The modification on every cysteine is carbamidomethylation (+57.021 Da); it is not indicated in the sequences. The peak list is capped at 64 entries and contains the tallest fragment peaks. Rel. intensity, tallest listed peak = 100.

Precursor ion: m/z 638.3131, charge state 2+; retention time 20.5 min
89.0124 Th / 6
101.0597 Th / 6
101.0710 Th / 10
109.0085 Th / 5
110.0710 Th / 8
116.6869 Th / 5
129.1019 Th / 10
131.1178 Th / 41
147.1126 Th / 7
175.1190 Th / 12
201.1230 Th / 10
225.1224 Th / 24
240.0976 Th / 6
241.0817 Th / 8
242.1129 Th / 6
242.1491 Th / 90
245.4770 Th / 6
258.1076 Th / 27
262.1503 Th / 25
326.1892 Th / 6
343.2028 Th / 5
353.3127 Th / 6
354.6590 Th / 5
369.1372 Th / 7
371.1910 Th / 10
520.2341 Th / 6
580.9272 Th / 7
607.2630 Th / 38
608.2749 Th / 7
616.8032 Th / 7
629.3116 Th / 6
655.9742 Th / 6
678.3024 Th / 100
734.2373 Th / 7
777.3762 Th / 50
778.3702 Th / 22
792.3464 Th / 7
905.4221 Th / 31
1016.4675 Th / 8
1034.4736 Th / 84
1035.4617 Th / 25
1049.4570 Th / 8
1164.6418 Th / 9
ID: LQEQVASEESR
ID confidence: 0.99
Close rivals: none in contention
Modifications: none | Formula: C51H86N16O22 | Calculated mass: 1274.6103 Da | Explained intensity: 68% | Cleavages seen: 8 of 10 | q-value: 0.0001 | Source protein: Ribosomal RNA-processing protein 14/surfeit locus protein 6 C-terminal domain-containing protein (TGGT1_316350, A0A125YJ31) | Protein positions: 134-144 | Observed mass: 1274.612 Da | Order taken from the database: L1-Q2
Fragment annotation: 101.0710 = immonium Q; 175.1190 = y1; 225.1224 = b2-NH3; 240.0976 = internal QE-H2O; 242.1491 = b2; 258.1076 = internal QE; 262.1503 = y2; 371.1910 = b3; 520.2341 = y4; 607.2630 = y5; 629.3116 = prec-H2O 2+; 678.3024 = y6; 777.3762 = y7; 905.4221 = y8; 1016.4675 = y9-H2O; 1034.4736 = y9

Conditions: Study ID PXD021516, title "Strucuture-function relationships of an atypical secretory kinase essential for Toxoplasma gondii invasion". In terms of species, the sample is from Toxoplasma gondii GT1. The protease used was trypsin. Note that the instrument was Q Exactive Plus.